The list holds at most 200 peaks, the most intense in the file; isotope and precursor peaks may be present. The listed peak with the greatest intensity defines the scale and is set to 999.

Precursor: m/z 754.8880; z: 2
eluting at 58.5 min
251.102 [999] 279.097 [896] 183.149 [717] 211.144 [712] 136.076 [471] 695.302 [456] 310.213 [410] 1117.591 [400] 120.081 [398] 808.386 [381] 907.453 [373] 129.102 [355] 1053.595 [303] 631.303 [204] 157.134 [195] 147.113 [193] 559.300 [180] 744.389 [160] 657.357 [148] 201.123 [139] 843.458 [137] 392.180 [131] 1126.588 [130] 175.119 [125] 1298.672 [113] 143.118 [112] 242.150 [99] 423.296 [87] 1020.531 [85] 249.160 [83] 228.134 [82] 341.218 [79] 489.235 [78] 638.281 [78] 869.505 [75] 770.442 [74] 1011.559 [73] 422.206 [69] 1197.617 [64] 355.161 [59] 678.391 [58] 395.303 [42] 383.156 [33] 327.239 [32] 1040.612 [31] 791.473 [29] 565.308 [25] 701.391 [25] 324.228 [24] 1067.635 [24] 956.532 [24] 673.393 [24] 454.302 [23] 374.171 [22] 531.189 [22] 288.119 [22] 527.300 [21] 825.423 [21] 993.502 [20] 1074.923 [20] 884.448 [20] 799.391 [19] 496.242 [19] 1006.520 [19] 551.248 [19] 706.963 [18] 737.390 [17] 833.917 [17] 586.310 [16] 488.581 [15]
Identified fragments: [(129.102, "y1-H2O"), (136.076, "imm Y"), (147.113, "y1"), (183.149, "LP-CO internal"), (211.144, "LP internal"), (251.102, "a2"), (279.097, "b2"), (310.213, "PIV internal"), (324.228, "LPI internal"), (374.171, "b3-H2O"), (392.180, "b3"), (422.206, "y3"), (423.296, "LPIV internal"), (489.235, "b4"), (527.300, "y10-CH4SO²⁺"), (551.248, "y4"), (559.300, "y10²⁺"), (631.303, "y6-CH4SO"), (638.281, "y5"), (673.393, "a6"), (695.302, "y6"), (701.391, "b6"), (744.389, "y7-CH4SO"), (808.386, "y7"), (843.458, "y8-CH4SO"), (907.453, "y8"), (1020.531, "y9"), (1053.595, "y10-CH4SO"), (1117.591, "y10")]
Rank 1: DYLPIVLGSEM(ox)QK
Match probability: 99%
Lower-ranked matches: none
Modifications: oxidation on M11 | Elemental formula: C67H109N15O22S | Precursor mass error: +1.5 ppm | Share of listed intensity explained: 75% | Backbone bonds with an ion: 10 of 12 | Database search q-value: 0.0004 | Residues the ladder does not order: D1-Y2, M11-Q12

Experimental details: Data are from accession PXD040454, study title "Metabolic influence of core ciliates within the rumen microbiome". Source organism: Capra hircus. Recorded for this sample: material: rumen fluid. Digestion enzyme: trypsin. The instrument used was Q Exactive HF.